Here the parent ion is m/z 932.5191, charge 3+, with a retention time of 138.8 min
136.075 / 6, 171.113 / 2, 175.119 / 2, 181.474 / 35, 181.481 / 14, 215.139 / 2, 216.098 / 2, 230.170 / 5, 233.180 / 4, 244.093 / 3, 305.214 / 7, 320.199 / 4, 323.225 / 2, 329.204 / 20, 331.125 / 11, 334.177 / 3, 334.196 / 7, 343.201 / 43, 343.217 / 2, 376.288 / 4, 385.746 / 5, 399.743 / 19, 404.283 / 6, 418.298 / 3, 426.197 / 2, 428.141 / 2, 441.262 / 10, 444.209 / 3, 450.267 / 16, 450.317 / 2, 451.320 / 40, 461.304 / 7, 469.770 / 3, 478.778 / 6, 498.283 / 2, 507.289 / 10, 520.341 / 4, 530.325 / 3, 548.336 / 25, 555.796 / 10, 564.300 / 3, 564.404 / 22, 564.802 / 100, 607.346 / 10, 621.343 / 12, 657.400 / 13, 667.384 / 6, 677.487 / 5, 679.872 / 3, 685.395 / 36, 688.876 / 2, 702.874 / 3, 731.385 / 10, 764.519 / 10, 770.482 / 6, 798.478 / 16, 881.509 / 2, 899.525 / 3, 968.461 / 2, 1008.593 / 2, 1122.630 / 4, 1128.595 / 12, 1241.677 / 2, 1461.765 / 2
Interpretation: (tmtpro)-VGSHITGGDIYGIVNEN(deam)SLIK(tmtpro) (prob. 90%); else (tmtpro)-VGSHITGGDIYGIVN(deam)ENSLIK(tmtpro) (prob. 5%)
Positional isomers that this scan does not fully resolve.
Formula: C112[13C]14H205N27[15N]4O39
Calculated monoisotopic mass: 2794.5362 Da
Precursor mass error: -0.3 ppm
Intensity explained: 80%
Bonds covered: 18 of 20
Protein match: V-type proton ATPase catalytic subunit A (Atp6v1a, P50516)
Protein's organism: Mus musculus
Neutral mass: 2794.535 Da
Order not shown by the fragments: I13-V14, E16-N17
Marked peaks (best match): imm(Y) 136.075, internal GI 171.113, internal IT 215.139, internal TGG 216.098, internal NE 244.093, tag ion 305.214, internal TGGD 331.125, internal IYG 334.177, b4-H2O++ 334.196, b4++ 343.201, a1 376.288, b5++ 399.743, b1 404.283, b6-H2O++ 441.262, b6++ 450.267, y1 451.320, b2 461.304, b7-H2O++ 469.770, b7++ 478.778, b8-H2O++ 498.283, b8++ 507.289, a3 520.341, b3-H2O 530.325, b3 548.336, b9-H2O++ 555.796, y2 564.404, b9++ 564.802, b10++ 621.343, a4 657.400, b4-H2O 667.384, y3 677.487, b4 685.395, b11++ 702.874, b12++ 731.385, y4 764.519, a5 770.482, b5 798.478, b6-H2O 881.509, b6 899.525, y6 1008.593, y7 1122.630, b9 1128.595, b10 1241.677, b12 1461.765

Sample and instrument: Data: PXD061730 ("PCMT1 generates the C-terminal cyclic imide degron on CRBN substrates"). Species listed for the study: Homo sapiens and Mus musculus. Sample conditions: run type: fraction series; material: hippocampus; tmt channels: wild type and Crbn knockout mice (4 each); fraction: 10. Digestion of the proteins employed trypsin. Spectra were acquired by HCD fragmentation; the instrument was Orbitrap Eclipse.